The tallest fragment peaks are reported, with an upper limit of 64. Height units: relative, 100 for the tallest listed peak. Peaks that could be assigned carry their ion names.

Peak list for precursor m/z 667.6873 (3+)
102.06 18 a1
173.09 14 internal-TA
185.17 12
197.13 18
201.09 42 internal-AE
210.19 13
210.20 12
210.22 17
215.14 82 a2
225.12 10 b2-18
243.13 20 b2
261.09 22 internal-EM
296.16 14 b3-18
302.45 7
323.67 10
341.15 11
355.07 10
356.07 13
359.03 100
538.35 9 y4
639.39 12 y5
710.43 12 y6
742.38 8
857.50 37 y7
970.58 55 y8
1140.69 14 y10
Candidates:
1) ELAEMEGTAVLFATHLLR	0.90
Modifications: none
Error: -0.0 ppm
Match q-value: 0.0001
From protein: Uncharacterized ABC transporter ATP-binding protein YdbJ (ydbJ, P96605)
Protein's organism: Bacillus subtilis
Neutral mass: 2000.040 Da

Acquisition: Sample: Bacillus subtilis subsp. subtilis str. 168. Experimental condition: strain: 168. Proteins were cut into peptides with trypsin. Instrument of acquisition: Q Exactive.